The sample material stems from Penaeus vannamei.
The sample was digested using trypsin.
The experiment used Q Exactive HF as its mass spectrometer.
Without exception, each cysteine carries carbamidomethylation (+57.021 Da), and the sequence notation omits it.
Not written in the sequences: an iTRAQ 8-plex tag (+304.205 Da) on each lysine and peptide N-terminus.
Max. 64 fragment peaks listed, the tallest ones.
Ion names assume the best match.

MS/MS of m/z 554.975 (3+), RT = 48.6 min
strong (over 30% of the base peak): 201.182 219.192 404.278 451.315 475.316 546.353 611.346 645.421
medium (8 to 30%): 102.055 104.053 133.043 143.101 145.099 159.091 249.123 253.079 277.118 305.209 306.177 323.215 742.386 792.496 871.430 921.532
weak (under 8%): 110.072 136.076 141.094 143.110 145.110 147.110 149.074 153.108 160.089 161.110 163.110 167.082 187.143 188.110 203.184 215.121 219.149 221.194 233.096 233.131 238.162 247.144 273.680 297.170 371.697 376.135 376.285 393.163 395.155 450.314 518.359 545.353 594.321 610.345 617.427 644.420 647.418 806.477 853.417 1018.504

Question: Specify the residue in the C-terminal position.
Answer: K, lysine.

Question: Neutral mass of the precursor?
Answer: First m/z − 1.00728, then × 3: 1661.903 Da.

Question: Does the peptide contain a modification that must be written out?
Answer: None to report.

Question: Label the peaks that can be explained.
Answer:
| m/z | ion |
|---|---|
| 451.315 | y1+ |
| 611.346 | y2+ |
| 306.177 | y2++ |
| 742.386 | y3+ |
| 371.697 | y3++ |
| 871.430 | y4+ |
| 1018.504 | y5+ |
| 404.278 | b1+ |
| 475.316 | b2+ |
| 546.353 | b3+ |
| 645.421 | b4+ |
| 792.496 | b5+ |
| 921.532 | b6+ |
| 594.321 | y2-NH3+ |
| 853.417 | y4-H2O+ |
| 376.285 | a1+ |
| 518.359 | a3+ |
| 617.427 | a4+ |
| 219.149 | VF-CO internal |
| 247.144 | VF internal |
| 249.123 | FE-CO internal |
| 277.118 | FE internal |
| 102.055 | Imm-E |
| 104.053 | Imm-M |
| 133.043 | Imm-C(cam) |
| 305.209 | intact tag |

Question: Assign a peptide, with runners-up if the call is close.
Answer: VAAVFEMCK (firm, 99%)

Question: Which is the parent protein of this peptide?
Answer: Importin-7 (C7M84_015813, A0A3R7MNI6), residues 650 to 658 (not unique: other genes encoding it, 1).

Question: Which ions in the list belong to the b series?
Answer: b1, b2, b3, b4, b5 and b6.